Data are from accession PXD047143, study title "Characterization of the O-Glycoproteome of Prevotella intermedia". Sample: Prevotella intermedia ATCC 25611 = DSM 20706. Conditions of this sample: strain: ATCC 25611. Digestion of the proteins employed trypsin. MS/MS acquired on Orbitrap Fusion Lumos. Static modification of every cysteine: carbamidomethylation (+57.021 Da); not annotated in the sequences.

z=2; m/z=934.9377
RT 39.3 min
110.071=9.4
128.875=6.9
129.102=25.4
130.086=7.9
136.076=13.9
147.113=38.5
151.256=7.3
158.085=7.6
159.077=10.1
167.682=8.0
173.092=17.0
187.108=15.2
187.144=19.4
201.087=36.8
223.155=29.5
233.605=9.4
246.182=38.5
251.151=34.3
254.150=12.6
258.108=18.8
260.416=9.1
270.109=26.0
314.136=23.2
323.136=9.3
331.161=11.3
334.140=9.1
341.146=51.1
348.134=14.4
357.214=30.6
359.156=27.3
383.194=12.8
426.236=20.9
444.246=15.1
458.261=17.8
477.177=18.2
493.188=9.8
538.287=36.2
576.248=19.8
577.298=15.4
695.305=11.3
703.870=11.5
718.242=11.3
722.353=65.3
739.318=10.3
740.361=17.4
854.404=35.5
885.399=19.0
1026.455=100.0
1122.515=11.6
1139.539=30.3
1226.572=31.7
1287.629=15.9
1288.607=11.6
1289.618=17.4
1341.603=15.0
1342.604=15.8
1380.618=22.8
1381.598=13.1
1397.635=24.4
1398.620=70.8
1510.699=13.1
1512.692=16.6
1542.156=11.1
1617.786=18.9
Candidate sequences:
#1 AEGTLGNSIGDNW[+15.9949]YEVK (90%)
Formula: C81H121N21O30; Monoisotopic mass: 1867.8588 Da; Precursor mass error: +1.1 ppm; Matched intensity: 51%; Observed mass: 1867.861 Da; Residues the ladder does not order: A1-E2, G6-N7, G10-D11, Y14-E15
Peaks accounted for: 147.113 (y(1)), 246.182 (y(2)), 538.287 (y(4)), 740.361 (y(5)), 854.404 (y(6)), 1026.455 (y(8)), 1139.539 (y(9)), 1226.572 (y(10)), 1397.635 (y(12)), 201.087 (b(2)), 258.108 (b(3)), 359.156 (b(4)), 129.102 (y(1)-H2O), 130.086 (y(1)-NH3), 357.214 (y(3)-H2O), 722.353 (y(5)-H2O), 1122.515 (y(9)-NH3), 1380.618 (y(12)-NH3), 341.146 (b(4)-H2O), 173.092 (a(2)), 331.161 (a(4)), 159.077 (internal GT), 136.076 (imm Y)